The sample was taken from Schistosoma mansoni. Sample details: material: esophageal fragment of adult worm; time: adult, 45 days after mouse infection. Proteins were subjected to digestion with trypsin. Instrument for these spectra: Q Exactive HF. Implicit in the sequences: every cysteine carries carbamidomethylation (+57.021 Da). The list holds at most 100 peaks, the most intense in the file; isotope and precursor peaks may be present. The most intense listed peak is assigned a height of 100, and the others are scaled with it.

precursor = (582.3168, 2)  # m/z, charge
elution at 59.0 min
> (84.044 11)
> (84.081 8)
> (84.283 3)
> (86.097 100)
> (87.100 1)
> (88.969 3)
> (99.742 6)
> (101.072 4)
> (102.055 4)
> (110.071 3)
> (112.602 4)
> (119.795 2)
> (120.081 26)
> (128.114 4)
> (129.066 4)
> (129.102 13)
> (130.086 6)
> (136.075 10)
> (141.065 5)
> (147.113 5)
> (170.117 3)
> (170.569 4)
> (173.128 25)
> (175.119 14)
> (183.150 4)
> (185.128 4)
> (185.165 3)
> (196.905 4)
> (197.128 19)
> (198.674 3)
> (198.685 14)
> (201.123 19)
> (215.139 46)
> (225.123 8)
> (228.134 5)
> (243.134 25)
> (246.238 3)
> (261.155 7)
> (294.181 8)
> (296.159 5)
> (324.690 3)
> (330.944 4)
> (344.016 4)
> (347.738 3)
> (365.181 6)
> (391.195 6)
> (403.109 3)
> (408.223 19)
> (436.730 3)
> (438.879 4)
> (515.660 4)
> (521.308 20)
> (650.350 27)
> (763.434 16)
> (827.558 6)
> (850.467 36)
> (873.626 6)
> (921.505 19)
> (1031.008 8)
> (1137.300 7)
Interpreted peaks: 147.11 -> y1 | 294.18 -> y2 | 408.22 -> y3 | 521.31 -> y4 | 650.35 -> y5 | 763.43 -> y6 | 850.47 -> y7 | 921.51 -> y8 | 243.13 -> b2 | 129.10 -> y1-H2O | 130.09 -> y1-NH3 | 391.20 -> y3-NH3 | 225.12 -> b2-H2O | 296.16 -> b3-H2O | 102.06 -> a1 | 215.14 -> a2 | 173.13 -> int SL-CO | 185.13 -> int LA | 201.12 -> int SL | 228.13 -> int LN | 84.04 -> immonium E-H2O | 84.08 -> immonium K-NH3 | 86.10 -> immonium L/I | 120.08 -> immonium F | 87.10 -> immonium L/I 13C
Peptide call: ELASLELNFK, 99%
Modifications: none | Molecular formula: C53H86N12O17 | Matched intensity: 71% | Backbone bonds with an ion: 8 of 9 | From protein: Calpain catalytic domain-containing protein (A0A5K4F2L7) | Species: Schistosoma mansoni | Observed mass: 1162.619 Da